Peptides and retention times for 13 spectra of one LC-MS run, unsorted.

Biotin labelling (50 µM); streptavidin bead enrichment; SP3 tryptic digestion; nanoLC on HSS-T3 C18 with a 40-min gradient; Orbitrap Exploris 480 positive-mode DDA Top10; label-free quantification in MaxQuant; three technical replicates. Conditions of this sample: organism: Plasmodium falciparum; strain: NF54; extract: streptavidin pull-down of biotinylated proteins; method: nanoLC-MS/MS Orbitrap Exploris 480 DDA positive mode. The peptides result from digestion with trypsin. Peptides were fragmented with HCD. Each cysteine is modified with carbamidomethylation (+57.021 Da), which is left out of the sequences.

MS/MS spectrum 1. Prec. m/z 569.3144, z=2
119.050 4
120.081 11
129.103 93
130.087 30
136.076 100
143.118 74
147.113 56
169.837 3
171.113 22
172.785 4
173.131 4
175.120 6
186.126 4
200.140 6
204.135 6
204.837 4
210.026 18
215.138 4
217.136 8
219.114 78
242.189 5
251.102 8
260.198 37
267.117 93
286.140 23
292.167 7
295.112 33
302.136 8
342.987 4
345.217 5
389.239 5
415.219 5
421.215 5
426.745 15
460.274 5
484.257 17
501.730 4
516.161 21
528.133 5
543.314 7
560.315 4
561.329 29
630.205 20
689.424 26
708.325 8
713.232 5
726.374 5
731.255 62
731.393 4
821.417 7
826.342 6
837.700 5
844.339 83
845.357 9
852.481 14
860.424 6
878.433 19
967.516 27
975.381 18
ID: GLDYKTAEIK
Chance of being right: 99%
Assigned peaks:
119.050 4 none
120.081 11 none
129.103 93 y1-H2O+
130.087 30 y1-NH3+
136.076 100 imm Y
143.118 74 a2+
147.113 56 y1+
169.837 3 none
171.113 22 b2+
172.785 4 none
173.131 4 none
175.120 6 none
186.126 4 none
200.140 6 none
204.135 6 none
204.837 4 none
210.026 18 none
215.138 4 none
217.136 8 none
219.114 78 none
242.189 5 y2-H2O+
251.102 8 none
260.198 37 y2+
267.117 93 none
286.140 23 b3+
292.167 7 internal-YK
295.112 33 none
302.136 8 internal-TAE
342.987 4 none
345.217 5 y6++
389.239 5 y3+
415.219 5 internal-TAEI
421.215 5 none
426.745 15 y7++
460.274 5 y4+
484.257 17 y8++
501.730 4 none
516.161 21 none
528.133 5 none
543.314 7 y5-H2O+
560.315 4 prec-H2O++
561.329 29 y5+
630.205 20 none
689.424 26 y6+
708.325 8 none
713.232 5 none
726.374 5 none
731.255 62 none
731.393 4 none
821.417 7 none
826.342 6 none
837.700 5 none
844.339 83 none
845.357 9 none
852.481 14 y7+
860.424 6 b8-H2O+
878.433 19 b8+
967.516 27 y8+
975.381 18 none
Elution time: 20.1 minutes

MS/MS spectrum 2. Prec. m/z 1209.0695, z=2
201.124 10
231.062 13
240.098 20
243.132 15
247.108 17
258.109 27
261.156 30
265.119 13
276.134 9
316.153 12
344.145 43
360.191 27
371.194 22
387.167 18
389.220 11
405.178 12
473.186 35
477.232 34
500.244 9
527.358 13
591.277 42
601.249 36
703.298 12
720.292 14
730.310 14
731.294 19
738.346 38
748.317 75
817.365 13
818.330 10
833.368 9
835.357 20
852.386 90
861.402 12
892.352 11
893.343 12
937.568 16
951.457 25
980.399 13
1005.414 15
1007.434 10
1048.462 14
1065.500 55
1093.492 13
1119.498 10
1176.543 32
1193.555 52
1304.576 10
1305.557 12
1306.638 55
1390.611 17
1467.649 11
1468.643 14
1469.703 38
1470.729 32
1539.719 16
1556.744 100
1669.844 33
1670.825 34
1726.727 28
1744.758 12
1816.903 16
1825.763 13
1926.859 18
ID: DDIEQFISYLQNVNFNSENK
Chance of being right: 99%
Assigned peaks:
201.124 10 internal-IS
231.062 13 b2+
240.098 20 internal-EQ-H2O
243.132 15 internal-IE
247.108 17 none
258.109 27 internal-EQ
261.156 30 y2+
265.119 13 none
276.134 9 internal-QF
316.153 12 a3+
344.145 43 b3+
360.191 27 none
371.194 22 internal-IEQ
387.167 18 internal-EQF-H2O
389.220 11 internal-QFI
405.178 12 internal-EQF
473.186 35 b4+
477.232 34 y4+
500.244 9 none
527.358 13 none
591.277 42 y5+
601.249 36 b5+
703.298 12 none
720.292 14 none
730.310 14 b6-H2O+
731.294 19 b6-NH3+
738.346 38 y6+
748.317 75 b6+
817.365 13 none
818.330 10 none
833.368 9 none
835.357 20 y7-NH3+
852.386 90 y7+
861.402 12 b7+
892.352 11 none
893.343 12 none
937.568 16 none
951.457 25 y8+
980.399 13 none
1005.414 15 none
1007.434 10 none
1048.462 14 y9-NH3+
1065.500 55 y9+
1093.492 13 b9-H2O+
1119.498 10 none
1176.543 32 y10-NH3+
1193.555 52 y10+
1304.576 10 none
1305.557 12 none
1306.638 55 y11+
1390.611 17 none
1467.649 11 none
1468.643 14 none
1469.703 38 y12+
1470.729 32 none
1539.719 16 y13-NH3+
1556.744 100 y13+
1669.844 33 y14+
1670.825 34 none
1726.727 28 none
1744.758 12 none
1816.903 16 y15+
1825.763 13 none
1926.859 18 none
Elution time: 45.4 minutes

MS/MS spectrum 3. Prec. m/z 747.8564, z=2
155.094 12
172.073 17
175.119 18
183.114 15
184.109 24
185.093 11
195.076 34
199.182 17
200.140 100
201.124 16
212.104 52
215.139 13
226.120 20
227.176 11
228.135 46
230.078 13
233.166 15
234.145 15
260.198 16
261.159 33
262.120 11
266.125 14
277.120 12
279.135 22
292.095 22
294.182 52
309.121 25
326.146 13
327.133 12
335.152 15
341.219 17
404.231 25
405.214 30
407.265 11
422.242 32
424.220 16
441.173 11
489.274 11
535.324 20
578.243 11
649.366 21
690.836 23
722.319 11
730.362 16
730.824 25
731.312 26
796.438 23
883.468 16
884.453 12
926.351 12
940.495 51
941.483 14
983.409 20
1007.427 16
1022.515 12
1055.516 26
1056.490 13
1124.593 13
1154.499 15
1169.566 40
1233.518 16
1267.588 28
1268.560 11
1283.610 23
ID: NPNNDGSFNIQFK
Chance of being right: 99%
Assigned peaks:
155.094 12 none
172.073 17 none
175.119 18 none
183.114 15 none
184.109 24 a2+
185.093 11 none
195.076 34 b2-NH3+
199.182 17 none
200.140 100 none
201.124 16 none
212.104 52 b2+
215.139 13 none
226.120 20 none
227.176 11 none
228.135 46 none
230.078 13 none
233.166 15 none
234.145 15 none
260.198 16 none
261.159 33 none
262.120 11 none
266.125 14 none
277.120 12 none
279.135 22 none
292.095 22 none
294.182 52 y2+
309.121 25 b3-NH3+
326.146 13 b3+
327.133 12 none
335.152 15 none
341.219 17 none
404.231 25 y3-H2O+
405.214 30 y3-NH3+
407.265 11 none
422.242 32 y3+
424.220 16 none
441.173 11 internal-PNND
489.274 11 none
535.324 20 y4+
578.243 11 none
649.366 21 y5+
690.836 23 y12++
722.319 11 none
730.362 16 none
730.824 25 none
731.312 26 none
796.438 23 y6+
883.468 16 y7+
884.453 12 none
926.351 12 none
940.495 51 y8+
941.483 14 none
983.409 20 none
1007.427 16 none
1022.515 12 none
1055.516 26 y9+
1056.490 13 none
1124.593 13 none
1154.499 15 none
1169.566 40 y10+
1233.518 16 none
1267.588 28 none
1268.560 11 none
1283.610 23 y11+
Elution time: 27.8 minutes

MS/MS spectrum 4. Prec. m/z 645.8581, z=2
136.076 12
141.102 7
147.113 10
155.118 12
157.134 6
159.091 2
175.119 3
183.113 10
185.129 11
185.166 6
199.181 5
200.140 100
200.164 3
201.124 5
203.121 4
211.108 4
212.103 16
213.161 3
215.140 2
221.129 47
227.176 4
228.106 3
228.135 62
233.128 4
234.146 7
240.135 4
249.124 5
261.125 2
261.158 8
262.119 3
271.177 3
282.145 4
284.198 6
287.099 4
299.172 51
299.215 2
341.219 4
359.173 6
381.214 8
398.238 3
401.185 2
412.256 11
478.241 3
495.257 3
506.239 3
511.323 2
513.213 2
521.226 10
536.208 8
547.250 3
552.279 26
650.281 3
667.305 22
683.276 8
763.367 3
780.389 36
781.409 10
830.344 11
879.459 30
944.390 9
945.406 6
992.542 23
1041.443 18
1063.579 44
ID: NIALVIDGNFSK
Chance of being right: 99%
Assigned peaks:
136.076 12 none
141.102 7 none
147.113 10 y1+
155.118 12 none
157.134 6 internal-IA-CO
159.091 2 none
175.119 3 none
183.113 10 none
185.129 11 internal-IA
185.166 6 internal-LV-CO
199.181 5 none
200.140 100 a2+
200.164 3 none
201.124 5 none
203.121 4 none
211.108 4 b2-NH3+
212.103 16 none
213.161 3 internal-LV
215.140 2 none
221.129 47 none
227.176 4 none
228.106 3 none
228.135 62 b2+
233.128 4 none
234.146 7 y2+
240.135 4 none
249.124 5 none
261.125 2 none
261.158 8 none
262.119 3 internal-NF
271.177 3 a3+
282.145 4 b3-NH3+
284.198 6 internal-ALV
287.099 4 internal-DGN
299.172 51 b3+
299.215 2 none
341.219 4 none
359.173 6 none
381.214 8 y3+
398.238 3 none
401.185 2 none
412.256 11 b4+
478.241 3 none
495.257 3 y4+
506.239 3 none
511.323 2 b5+
513.213 2 none
521.226 10 none
536.208 8 none
547.250 3 none
552.279 26 y5+
650.281 3 y6-NH3+
667.305 22 y6+
683.276 8 none
763.367 3 y7-NH3+
780.389 36 y7+
781.409 10 none
830.344 11 none
879.459 30 y8+
944.390 9 none
945.406 6 none
992.542 23 y9+
1041.443 18 none
1063.579 44 y10+
Elution time: 33.2 minutes

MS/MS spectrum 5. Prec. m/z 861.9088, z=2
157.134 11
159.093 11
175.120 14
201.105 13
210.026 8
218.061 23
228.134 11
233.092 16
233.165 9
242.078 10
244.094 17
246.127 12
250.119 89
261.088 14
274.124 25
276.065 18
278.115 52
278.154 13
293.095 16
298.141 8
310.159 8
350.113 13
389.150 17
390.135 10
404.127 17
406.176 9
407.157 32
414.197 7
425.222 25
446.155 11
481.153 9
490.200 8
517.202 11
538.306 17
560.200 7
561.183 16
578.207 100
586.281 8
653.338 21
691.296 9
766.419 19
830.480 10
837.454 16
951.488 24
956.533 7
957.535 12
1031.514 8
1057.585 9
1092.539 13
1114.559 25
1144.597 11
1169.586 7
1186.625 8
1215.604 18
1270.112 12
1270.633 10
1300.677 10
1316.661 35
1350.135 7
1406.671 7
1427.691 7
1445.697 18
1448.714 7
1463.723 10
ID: NYETTYNALDIFMK
Chance of being right: 99%
Assigned peaks:
157.134 11 none
159.093 11 none
175.120 14 none
201.105 13 none
210.026 8 none
218.061 23 none
228.134 11 none
233.092 16 none
233.165 9 none
242.078 10 none
244.094 17 none
246.127 12 none
250.119 89 a2+
261.088 14 b2-NH3+
274.124 25 none
276.065 18 none
278.115 52 b2+
278.154 13 y2+
293.095 16 none
298.141 8 none
310.159 8 none
350.113 13 none
389.150 17 b3-H2O+
390.135 10 b3-NH3+
404.127 17 none
406.176 9 none
407.157 32 b3+
414.197 7 internal-NALD
425.222 25 y3+
446.155 11 none
481.153 9 none
490.200 8 b4-H2O+
517.202 11 none
538.306 17 y4+
560.200 7 none
561.183 16 none
578.207 100 none
586.281 8 none
653.338 21 y5+
691.296 9 none
766.419 19 y6+
830.480 10 none
837.454 16 y7+
951.488 24 y8+
956.533 7 none
957.535 12 none
1031.514 8 none
1057.585 9 none
1092.539 13 none
1114.559 25 y9+
1144.597 11 none
1169.586 7 none
1186.625 8 none
1215.604 18 y10+
1270.112 12 none
1270.633 10 none
1300.677 10 none
1316.661 35 y11+
1350.135 7 none
1406.671 7 none
1427.691 7 y12-H2O+
1445.697 18 y12+
1448.714 7 none
1463.723 10 none
Elution time: 39.3 minutes

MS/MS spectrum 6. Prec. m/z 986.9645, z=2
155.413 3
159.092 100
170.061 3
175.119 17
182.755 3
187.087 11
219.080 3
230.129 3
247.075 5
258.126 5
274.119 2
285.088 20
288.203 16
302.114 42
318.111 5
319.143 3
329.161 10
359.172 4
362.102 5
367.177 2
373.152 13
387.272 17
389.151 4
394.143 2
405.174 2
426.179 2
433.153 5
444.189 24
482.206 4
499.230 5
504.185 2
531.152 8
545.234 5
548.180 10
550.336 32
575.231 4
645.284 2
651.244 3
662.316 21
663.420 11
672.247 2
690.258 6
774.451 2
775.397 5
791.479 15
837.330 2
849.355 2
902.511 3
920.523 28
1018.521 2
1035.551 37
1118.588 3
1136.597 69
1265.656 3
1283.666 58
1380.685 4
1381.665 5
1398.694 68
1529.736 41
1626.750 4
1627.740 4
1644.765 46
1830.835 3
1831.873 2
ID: AAWDMDFTDEQIYVLR
Chance of being right: 99%
Assigned peaks:
155.413 3 none
159.092 100 imm W
170.061 3 none
175.119 17 y1+
182.755 3 none
187.087 11 none
219.080 3 internal-DM-CO
230.129 3 internal-AW-CO
247.075 5 internal-DM
258.126 5 internal-AW
274.119 2 internal-WD-CO
285.088 20 none
288.203 16 y2+
302.114 42 internal-WD
318.111 5 none
319.143 3 none
329.161 10 b3+
359.172 4 none
362.102 5 internal-DMD
367.177 2 none
373.152 13 internal-AWD
387.272 17 y3+
389.151 4 none
394.143 2 internal-MDF
405.174 2 none
426.179 2 b4-H2O+
433.153 5 internal-WDM
444.189 24 b4+
482.206 4 none
499.230 5 none
504.185 2 none
531.152 8 none
545.234 5 none
548.180 10 internal-WDMD
550.336 32 y4+
575.231 4 b5+
645.284 2 none
651.244 3 none
662.316 21 none
663.420 11 y5+
672.247 2 b6-H2O+
690.258 6 b6+
774.451 2 y6-NH3+
775.397 5 none
791.479 15 y6+
837.330 2 b7+
849.355 2 none
902.511 3 y7-H2O+
920.523 28 y7+
1018.521 2 y8-NH3+
1035.551 37 y8+
1118.588 3 y9-H2O+
1136.597 69 y9+
1265.656 3 y10-H2O+
1283.666 58 y10+
1380.685 4 y11-H2O+
1381.665 5 y11-NH3+
1398.694 68 y11+
1529.736 41 y12+
1626.750 4 y13-H2O+
1627.740 4 y13-NH3+
1644.765 46 y13+
1830.835 3 y14+
1831.873 2 none
Elution time: 39.9 minutes

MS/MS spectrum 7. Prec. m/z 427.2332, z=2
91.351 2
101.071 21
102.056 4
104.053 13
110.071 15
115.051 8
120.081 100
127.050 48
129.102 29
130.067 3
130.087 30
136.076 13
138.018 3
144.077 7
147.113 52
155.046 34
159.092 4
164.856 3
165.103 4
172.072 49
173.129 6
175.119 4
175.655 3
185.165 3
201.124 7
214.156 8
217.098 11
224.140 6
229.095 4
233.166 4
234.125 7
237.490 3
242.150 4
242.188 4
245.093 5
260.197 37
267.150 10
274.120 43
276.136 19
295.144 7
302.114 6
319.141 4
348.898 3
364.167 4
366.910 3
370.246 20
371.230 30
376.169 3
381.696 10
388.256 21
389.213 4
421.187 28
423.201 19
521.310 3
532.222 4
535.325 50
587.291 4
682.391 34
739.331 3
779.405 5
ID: GNFFQIK
Chance of being right: 99%
Assigned peaks:
91.351 2 none
101.071 21 imm Q
102.056 4 none
104.053 13 none
110.071 15 none
115.051 8 none
120.081 100 imm F
127.050 48 none
129.102 29 y1-H2O+
130.067 3 none
130.087 30 y1-NH3+
136.076 13 none
138.018 3 none
144.077 7 a2+
147.113 52 y1+
155.046 34 b2-NH3+
159.092 4 none
164.856 3 none
165.103 4 none
172.072 49 b2+
173.129 6 none
175.119 4 none
175.655 3 none
185.165 3 none
201.124 7 none
214.156 8 internal-QI-CO
217.098 11 none
224.140 6 none
229.095 4 none
233.166 4 none
234.125 7 none
237.490 3 none
242.150 4 internal-QI
242.188 4 y2-H2O+
245.093 5 none
260.197 37 y2+
267.150 10 internal-FF-CO
274.120 43 none
276.136 19 internal-FQ
295.144 7 internal-FF
302.114 6 b3-NH3+
319.141 4 b3+
348.898 3 none
364.167 4 none
366.910 3 none
370.246 20 y3-H2O+
371.230 30 y3-NH3+
376.169 3 none
381.696 10 none
388.256 21 y3+
389.213 4 none
421.187 28 none
423.201 19 internal-FFQ
521.310 3 none
532.222 4 none
535.325 50 y4+
587.291 4 none
682.391 34 y5+
739.331 3 none
779.405 5 y6-NH3+
Elution time: 28.5 minutes

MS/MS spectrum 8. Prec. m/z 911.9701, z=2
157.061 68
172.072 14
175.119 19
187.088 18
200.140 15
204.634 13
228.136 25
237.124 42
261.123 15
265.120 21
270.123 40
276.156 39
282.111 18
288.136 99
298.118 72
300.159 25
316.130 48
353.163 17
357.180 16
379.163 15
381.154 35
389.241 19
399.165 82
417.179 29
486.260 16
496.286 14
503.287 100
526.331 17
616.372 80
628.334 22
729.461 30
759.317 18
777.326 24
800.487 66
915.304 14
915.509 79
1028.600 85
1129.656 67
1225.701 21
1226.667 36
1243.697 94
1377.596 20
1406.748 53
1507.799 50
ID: EWTYNTLDALINIEK
Chance of being right: 99%
Assigned peaks:
157.061 68 none
172.072 14 none
175.119 19 none
187.088 18 none
200.140 15 internal-IN-CO
204.634 13 none
228.136 25 internal-IN
237.124 42 internal-TY-CO
261.123 15 none
265.120 21 internal-TY
270.123 40 none
276.156 39 y2+
282.111 18 none
288.136 99 a2+
298.118 72 b2-H2O+
300.159 25 internal-LDA
316.130 48 b2+
353.163 17 none
357.180 16 internal-NIE
379.163 15 internal-TYN
381.154 35 none
389.241 19 y3+
399.165 82 b3-H2O+
417.179 29 b3+
486.260 16 y4-NH3+
496.286 14 none
503.287 100 y4+
526.331 17 none
616.372 80 y5+
628.334 22 none
729.461 30 y6+
759.317 18 none
777.326 24 b6-H2O+
800.487 66 y7+
915.304 14 none
915.509 79 y8+
1028.600 85 y9+
1129.656 67 y10+
1225.701 21 y11-H2O+
1226.667 36 y11-NH3+
1243.697 94 y11+
1377.596 20 none
1406.748 53 y12+
1507.799 50 y13+
Elution time: 41.6 minutes

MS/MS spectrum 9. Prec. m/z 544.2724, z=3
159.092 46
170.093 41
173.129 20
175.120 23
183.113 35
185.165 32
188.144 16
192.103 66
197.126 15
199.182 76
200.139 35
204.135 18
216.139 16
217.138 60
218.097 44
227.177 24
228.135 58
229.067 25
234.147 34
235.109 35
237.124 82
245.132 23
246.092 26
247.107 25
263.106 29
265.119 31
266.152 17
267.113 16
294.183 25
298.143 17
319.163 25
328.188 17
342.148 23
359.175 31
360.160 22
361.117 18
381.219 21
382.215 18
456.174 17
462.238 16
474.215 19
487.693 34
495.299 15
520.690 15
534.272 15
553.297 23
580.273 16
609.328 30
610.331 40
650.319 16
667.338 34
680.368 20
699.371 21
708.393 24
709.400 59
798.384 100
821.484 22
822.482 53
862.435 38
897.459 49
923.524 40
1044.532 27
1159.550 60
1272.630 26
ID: INMLDFVMNDYKK
Chance of being right: 99%
Assigned peaks:
159.092 46 none
170.093 41 none
173.129 20 none
175.120 23 none
183.113 35 none
185.165 32 none
188.144 16 none
192.103 66 none
197.126 15 none
199.182 76 none
200.139 35 a2+
204.135 18 none
216.139 16 none
217.138 60 none
218.097 44 none
227.177 24 none
228.135 58 b2+
229.067 25 none
234.147 34 none
235.109 35 none
237.124 82 none
245.132 23 none
246.092 26 none
247.107 25 none
263.106 29 none
265.119 31 none
266.152 17 none
267.113 16 none
294.183 25 none
298.143 17 none
319.163 25 none
328.188 17 none
342.148 23 b3-NH3+
359.175 31 b3+
360.160 22 internal-MLD
361.117 18 internal-MND
381.219 21 none
382.215 18 none
456.174 17 none
462.238 16 none
474.215 19 none
487.693 34 none
495.299 15 none
520.690 15 none
534.272 15 none
553.297 23 y4+
580.273 16 y9++
609.328 30 none
610.331 40 none
650.319 16 y5-NH3+
667.338 34 y5+
680.368 20 none
699.371 21 none
708.393 24 none
709.400 59 none
798.384 100 y6+
821.484 22 none
822.482 53 none
862.435 38 none
897.459 49 y7+
923.524 40 none
1044.532 27 y8+
1159.550 60 y9+
1272.630 26 y10+
Elution time: 37.4 minutes

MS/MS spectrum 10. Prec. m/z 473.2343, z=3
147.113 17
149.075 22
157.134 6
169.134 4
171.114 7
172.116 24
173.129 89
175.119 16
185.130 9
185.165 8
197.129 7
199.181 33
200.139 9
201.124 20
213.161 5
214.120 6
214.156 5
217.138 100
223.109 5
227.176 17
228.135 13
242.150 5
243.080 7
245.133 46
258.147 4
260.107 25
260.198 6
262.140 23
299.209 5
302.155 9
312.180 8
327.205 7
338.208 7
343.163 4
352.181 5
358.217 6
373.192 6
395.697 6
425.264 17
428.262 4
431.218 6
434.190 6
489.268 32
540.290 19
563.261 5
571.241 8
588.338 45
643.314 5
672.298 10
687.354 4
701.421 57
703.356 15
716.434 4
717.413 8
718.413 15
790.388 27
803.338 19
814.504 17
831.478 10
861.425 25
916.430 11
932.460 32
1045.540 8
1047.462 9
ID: SIGIMIMTHGDDK
Chance of being right: 99%
Assigned peaks:
147.113 17 y1+
149.075 22 none
157.134 6 none
169.134 4 none
171.114 7 none
172.116 24 none
173.129 89 a2+
175.119 16 none
185.130 9 none
185.165 8 none
197.129 7 none
199.181 33 none
200.139 9 none
201.124 20 b2+
213.161 5 none
214.120 6 none
214.156 5 none
217.138 100 none
223.109 5 none
227.176 17 none
228.135 13 none
242.150 5 none
243.080 7 none
245.133 46 none
258.147 4 b3+
260.107 25 none
260.198 6 none
262.140 23 y2+
299.209 5 none
302.155 9 internal-GIM
312.180 8 none
327.205 7 none
338.208 7 none
343.163 4 none
352.181 5 none
358.217 6 none
373.192 6 none
395.697 6 none
425.264 17 none
428.262 4 none
431.218 6 none
434.190 6 y4+
489.268 32 none
540.290 19 none
563.261 5 none
571.241 8 none
588.338 45 none
643.314 5 none
672.298 10 y6+
687.354 4 none
701.421 57 none
703.356 15 none
716.434 4 none
717.413 8 none
718.413 15 none
790.388 27 none
803.338 19 y7+
814.504 17 none
831.478 10 none
861.425 25 none
916.430 11 y8+
932.460 32 none
1045.540 8 none
1047.462 9 y9+
Probable co-eluting peptide: MLIVGGIDK/2 at m/z 473.28, with b2+ 245.133, b3+ 358.217, y5+ 489.268, y6+ 588.338, y7+ 701.421, y8+ 814.504
Elution time: 28.8 minutes

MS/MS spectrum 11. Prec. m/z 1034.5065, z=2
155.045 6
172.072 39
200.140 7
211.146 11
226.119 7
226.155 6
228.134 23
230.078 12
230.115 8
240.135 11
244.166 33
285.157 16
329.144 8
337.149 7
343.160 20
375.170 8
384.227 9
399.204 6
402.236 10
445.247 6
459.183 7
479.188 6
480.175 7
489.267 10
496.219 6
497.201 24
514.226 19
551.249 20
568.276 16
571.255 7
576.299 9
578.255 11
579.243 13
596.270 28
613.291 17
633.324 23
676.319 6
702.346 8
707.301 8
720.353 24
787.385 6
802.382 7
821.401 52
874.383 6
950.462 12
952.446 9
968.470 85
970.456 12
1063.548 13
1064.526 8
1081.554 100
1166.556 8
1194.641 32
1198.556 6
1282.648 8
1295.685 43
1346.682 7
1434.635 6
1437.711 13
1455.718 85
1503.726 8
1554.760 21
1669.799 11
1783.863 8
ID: GNLNDVCTIIFTSGSSGTPK
Chance of being right: 99%
Assigned peaks:
155.045 6 b2-NH3+
172.072 39 b2+
200.140 7 internal-NL-CO
211.146 11 none
226.119 7 none
226.155 6 y2-H2O+
228.134 23 internal-NL
230.078 12 internal-ND
230.115 8 none
240.135 11 none
244.166 33 y2+
285.157 16 b3+
329.144 8 internal-NDV
337.149 7 none
343.160 20 internal-LND
375.170 8 internal-CTI
384.227 9 y4-H2O+
399.204 6 b4+
402.236 10 y4+
445.247 6 none
459.183 7 none
479.188 6 none
480.175 7 none
489.267 10 y5+
496.219 6 b5-H2O+
497.201 24 b5-NH3+
514.226 19 b5+
551.249 20 none
568.276 16 none
571.255 7 none
576.299 9 y6+
578.255 11 none
579.243 13 none
596.270 28 b6-NH3+
613.291 17 b6+
633.324 23 y7+
676.319 6 none
702.346 8 y8-H2O+
707.301 8 none
720.353 24 y8+
787.385 6 none
802.382 7 none
821.401 52 y9+
874.383 6 none
950.462 12 y10-H2O+
952.446 9 none
968.470 85 y10+
970.456 12 none
1063.548 13 y11-H2O+
1064.526 8 y11-NH3+
1081.554 100 y11+
1166.556 8 none
1194.641 32 y12+
1198.556 6 none
1282.648 8 none
1295.685 43 y13+
1346.682 7 none
1434.635 6 none
1437.711 13 y14-H2O+
1455.718 85 y14+
1503.726 8 none
1554.760 21 none
1669.799 11 y16+
1783.863 8 y17+
Elution time: 33.6 minutes

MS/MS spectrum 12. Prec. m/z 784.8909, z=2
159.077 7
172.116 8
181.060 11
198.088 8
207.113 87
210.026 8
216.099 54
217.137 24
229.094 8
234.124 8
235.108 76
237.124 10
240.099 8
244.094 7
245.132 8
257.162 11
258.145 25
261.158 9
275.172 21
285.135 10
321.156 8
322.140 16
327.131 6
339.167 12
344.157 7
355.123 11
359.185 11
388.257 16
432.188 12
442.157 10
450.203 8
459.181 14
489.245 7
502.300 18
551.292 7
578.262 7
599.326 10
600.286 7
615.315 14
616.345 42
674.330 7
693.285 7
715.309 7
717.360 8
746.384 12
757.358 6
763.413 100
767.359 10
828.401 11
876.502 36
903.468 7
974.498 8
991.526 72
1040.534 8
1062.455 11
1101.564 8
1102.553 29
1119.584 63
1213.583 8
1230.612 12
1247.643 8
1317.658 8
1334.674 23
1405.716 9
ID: YASQQDIFNNLQK
Chance of being right: 99%
Assigned peaks:
159.077 7 internal-AS
172.116 8 none
181.060 11 none
198.088 8 internal-SQ-H2O
207.113 87 a2+
210.026 8 none
216.099 54 internal-SQ
217.137 24 none
229.094 8 internal-NN
234.124 8 none
235.108 76 b2+
237.124 10 none
240.099 8 none
244.094 7 internal-QD
245.132 8 none
257.162 11 y2-H2O+
258.145 25 y2-NH3+
261.158 9 none
275.172 21 y2+
285.135 10 none
321.156 8 none
322.140 16 b3+
327.131 6 none
339.167 12 none
344.157 7 internal-SQQ
355.123 11 none
359.185 11 none
388.257 16 y3+
432.188 12 b4-H2O+
442.157 10 none
450.203 8 b4+
459.181 14 none
489.245 7 internal-IFNN
502.300 18 y4+
551.292 7 y9-H2O++
578.262 7 b5+
599.326 10 none
600.286 7 none
615.315 14 y10-H2O++
616.345 42 y5+
674.330 7 none
693.285 7 b6+
715.309 7 none
717.360 8 none
746.384 12 y6-NH3+
757.358 6 none
763.413 100 y6+
767.359 10 none
828.401 11 none
876.502 36 y7+
903.468 7 none
974.498 8 y8-NH3+
991.526 72 y8+
1040.534 8 none
1062.455 11 none
1101.564 8 y9-H2O+
1102.553 29 y9-NH3+
1119.584 63 y9+
1213.583 8 none
1230.612 12 y10-NH3+
1247.643 8 y10+
1317.658 8 y11-NH3+
1334.674 23 y11+
1405.716 9 y12+
Elution time: 27.3 minutes

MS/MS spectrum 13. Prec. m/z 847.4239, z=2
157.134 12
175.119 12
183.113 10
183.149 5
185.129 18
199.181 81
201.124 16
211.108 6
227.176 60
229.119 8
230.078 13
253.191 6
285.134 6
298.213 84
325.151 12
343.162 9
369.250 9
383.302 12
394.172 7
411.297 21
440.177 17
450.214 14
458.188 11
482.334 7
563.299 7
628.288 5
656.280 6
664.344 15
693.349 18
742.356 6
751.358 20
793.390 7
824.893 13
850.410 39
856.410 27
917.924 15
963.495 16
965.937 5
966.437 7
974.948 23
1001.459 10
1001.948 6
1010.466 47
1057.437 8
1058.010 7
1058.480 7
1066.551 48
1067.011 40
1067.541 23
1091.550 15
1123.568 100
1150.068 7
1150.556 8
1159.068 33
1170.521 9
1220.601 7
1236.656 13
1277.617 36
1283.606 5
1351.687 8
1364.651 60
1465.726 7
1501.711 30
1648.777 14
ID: EVNDLGPIYGFQWR
Chance of being right: 99%
Assigned peaks:
157.134 12 none
175.119 12 y1+
183.113 10 none
183.149 5 none
185.129 18 none
199.181 81 none
201.124 16 a2+
211.108 6 b2-H2O+
227.176 60 none
229.119 8 b2+
230.078 13 none
253.191 6 none
285.134 6 none
298.213 84 none
325.151 12 b3-H2O+
343.162 9 b3+
369.250 9 none
383.302 12 none
394.172 7 none
411.297 21 none
440.177 17 b4-H2O+
450.214 14 none
458.188 11 b4+
482.334 7 none
563.299 7 none
628.288 5 b6+
656.280 6 none
664.344 15 none
693.349 18 y5+
742.356 6 none
751.358 20 none
793.390 7 none
824.893 13 none
850.410 39 none
856.410 27 y6+
917.924 15 none
963.495 16 none
965.937 5 none
966.437 7 none
974.948 23 none
1001.459 10 none
1001.948 6 none
1010.466 47 none
1057.437 8 none
1058.010 7 none
1058.480 7 none
1066.551 48 y8+
1067.011 40 none
1067.541 23 none
1091.550 15 none
1123.568 100 y9+
1150.068 7 none
1150.556 8 none
1159.068 33 none
1170.521 9 none
1220.601 7 none
1236.656 13 y10+
1277.617 36 none
1283.606 5 none
1351.687 8 y11+
1364.651 60 none
1465.726 7 y12+
1501.711 30 b13-H2O+
1648.777 14 none
Elution time: 37.4 minutes